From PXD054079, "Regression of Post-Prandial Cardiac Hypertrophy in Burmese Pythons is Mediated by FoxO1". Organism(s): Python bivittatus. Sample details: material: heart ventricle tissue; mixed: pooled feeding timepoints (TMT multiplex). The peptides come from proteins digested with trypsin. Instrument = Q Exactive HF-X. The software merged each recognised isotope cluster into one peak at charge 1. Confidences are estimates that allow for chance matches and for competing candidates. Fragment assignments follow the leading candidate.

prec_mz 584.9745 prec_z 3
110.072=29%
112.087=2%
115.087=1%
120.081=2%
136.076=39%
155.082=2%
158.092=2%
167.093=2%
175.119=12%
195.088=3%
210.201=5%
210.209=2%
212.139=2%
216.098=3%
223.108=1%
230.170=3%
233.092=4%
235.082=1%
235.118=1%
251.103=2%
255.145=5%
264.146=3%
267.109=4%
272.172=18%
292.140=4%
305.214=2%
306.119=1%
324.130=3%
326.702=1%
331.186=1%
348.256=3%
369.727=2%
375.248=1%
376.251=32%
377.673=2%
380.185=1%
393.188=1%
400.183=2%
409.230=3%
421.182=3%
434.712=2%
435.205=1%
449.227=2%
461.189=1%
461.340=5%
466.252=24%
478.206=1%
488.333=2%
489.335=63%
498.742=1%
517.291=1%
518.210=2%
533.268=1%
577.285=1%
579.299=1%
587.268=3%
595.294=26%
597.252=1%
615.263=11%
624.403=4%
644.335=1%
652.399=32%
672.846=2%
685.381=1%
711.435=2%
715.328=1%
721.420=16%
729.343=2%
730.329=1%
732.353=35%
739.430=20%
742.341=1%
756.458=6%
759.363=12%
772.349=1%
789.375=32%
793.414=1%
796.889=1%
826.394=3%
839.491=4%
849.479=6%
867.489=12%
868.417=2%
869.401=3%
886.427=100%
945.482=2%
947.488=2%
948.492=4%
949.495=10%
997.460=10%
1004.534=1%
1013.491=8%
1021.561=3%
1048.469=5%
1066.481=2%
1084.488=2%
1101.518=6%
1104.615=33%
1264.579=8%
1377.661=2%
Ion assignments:
y1 +R	175.119
y2 +P	272.172
y3 +H	409.230
y4 +G	466.252
y5 +E	595.294
y6 +H	732.353
y7 +G	789.375
y8 +P	886.427
y10 +SQ	1101.518
y11 +Y	1264.579
y12 +I	1377.661
b1 +(+304.21)-A	376.251
b2 +I	489.335
b3 +Y	652.399
b4 +S	739.430
b5 +Q	867.489
b7 +PG	1021.561
b9²⁺ +HE	644.335
b10²⁺ +G	672.846
y1-NH3	158.092
y2-NH3	255.145
y4-NH3	449.227
y5-H2O	577.285
y6-NH3	715.328
y7-NH3	772.349
y8-H2O	868.417
y8-NH3	869.401
y8-H2O²⁺	434.712
y8-NH3²⁺	435.205
y9-NH3	997.460
y9-H2O²⁺	498.742
y10-NH3	1084.488
b4-H2O	721.420
b5-H2O	849.479
b7-NH3	1004.534
a1	348.256
a2	461.340
a3	624.403
a4	711.435
a5	839.491
p-NH3³⁺	579.299
internal-PG	155.082
internal-GH-CO	167.093
internal-GH	195.088
internal-SQ	216.098
internal-YS-CO	223.108
internal-YS-H2O	233.092
internal-HP	235.118
internal-YS	251.103
internal-HE	267.109
internal-PGH	292.140
internal-GHE-H2O	306.119
internal-GHE	324.130
internal-PGHE	421.182
internal-HEGH	461.189
internal-PGHEG	478.206
internal-PGHEGH	615.263
imm H	110.072
imm R-NH3	112.087
imm Y	136.076
tag ion	305.214
Sequence: (+304.21)-AIYSQPGHEGHPR
Match confidence: secure
Theoretical neutral mass: 1751.9028 Da; Mass error: -0.6 ppm; Matched intensity: 82%; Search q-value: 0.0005; Taxon: Python bivittatus; Precursor neutral mass: 1751.902 Da; Residues the ladder does not order: none